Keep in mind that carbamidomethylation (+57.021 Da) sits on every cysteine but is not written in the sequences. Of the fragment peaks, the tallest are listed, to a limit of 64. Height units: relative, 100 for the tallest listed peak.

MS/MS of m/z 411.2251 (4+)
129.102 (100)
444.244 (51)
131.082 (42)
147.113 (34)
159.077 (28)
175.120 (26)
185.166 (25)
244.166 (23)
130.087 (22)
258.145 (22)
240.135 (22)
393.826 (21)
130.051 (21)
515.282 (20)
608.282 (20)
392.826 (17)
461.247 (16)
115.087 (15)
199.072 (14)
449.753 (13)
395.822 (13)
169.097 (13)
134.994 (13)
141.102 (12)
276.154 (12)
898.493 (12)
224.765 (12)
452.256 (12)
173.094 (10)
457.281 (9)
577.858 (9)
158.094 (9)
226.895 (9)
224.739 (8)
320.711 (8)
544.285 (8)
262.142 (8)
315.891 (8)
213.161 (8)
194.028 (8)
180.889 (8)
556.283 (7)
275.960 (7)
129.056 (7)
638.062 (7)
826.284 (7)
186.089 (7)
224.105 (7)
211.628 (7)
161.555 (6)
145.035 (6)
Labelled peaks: y1+ = 147.113, y2+ = 276.154, y4+ = 444.244, y5+ = 515.282, y5++ = 258.145, y9+ = 898.493, y9++ = 449.753, y11++ = 577.858, y13+++ = 452.256, b1+ = 130.051, y1-H2O+ = 129.102, y1-NH3+ = 130.087, b2-H2O+ = 199.072, int(APA) = 240.135
Peptide: (+42.01)-SSAAEKKPASKAPAEK
Estimated confidence: 0.99
Bond coverage: 8 of 15; Protein: Histone H2B.2 (HTB2, P02294); Protein's organism: Saccharomyces cerevisiae; Measured neutral mass: 1640.871 Da; Residues whose order the peaks leave open: S2-A3, A4-E5, P8-K11, P13-A14

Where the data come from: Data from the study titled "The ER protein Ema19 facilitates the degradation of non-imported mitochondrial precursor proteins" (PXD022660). The study's record names Chlamydomonas reinhardtii and Saccharomyces cerevisiae. For digestion, trypsin was used. Data acquired on Q Exactive HF. Note that fragments of known charge are reported as if singly charged.